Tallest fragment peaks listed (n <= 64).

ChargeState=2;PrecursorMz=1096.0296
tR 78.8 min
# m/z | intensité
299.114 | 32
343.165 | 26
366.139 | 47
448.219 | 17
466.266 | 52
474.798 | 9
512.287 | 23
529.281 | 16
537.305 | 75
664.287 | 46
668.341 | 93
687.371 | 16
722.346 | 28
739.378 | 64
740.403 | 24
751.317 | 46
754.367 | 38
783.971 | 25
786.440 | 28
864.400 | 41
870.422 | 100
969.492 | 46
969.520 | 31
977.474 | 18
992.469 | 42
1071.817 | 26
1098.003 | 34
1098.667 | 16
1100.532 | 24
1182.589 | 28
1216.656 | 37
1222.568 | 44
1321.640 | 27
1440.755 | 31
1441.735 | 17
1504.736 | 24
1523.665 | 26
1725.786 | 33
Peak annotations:
466.266,b5
537.305,b6
664.287,y6
668.341,b7
722.346,b8-NH3
739.378,b8
751.317,y7
864.400,y8
870.422,b9
969.492,b10
992.469,y9
1100.532,b11
1182.589,b12-NH3
1222.568,y11
1321.640,y12
1440.755,b14
1725.786,y16
Assignment: (-17.03)-QGALIAMAMVMVQISEASDSR (99%)
Modified residues: cyclisation to pyroglutamate on the N-terminus | Calculated monoisotopic mass: 2190.0483 Da | Precursor mass error: -1.7 ppm | Intensity explained: 61% | Cleavages seen: 11 of 20 | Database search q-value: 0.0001 | Residues whose order the peaks leave open: Q1-I5, E16-R21

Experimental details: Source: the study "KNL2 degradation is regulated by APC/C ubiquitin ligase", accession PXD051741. The sample under study is from Arabidopsis thaliana. The sample: extract: IgG bead affinity purification, in-gel tryptic digest. The digesting enzyme was trypsin. For these measurements the instrument was maXis.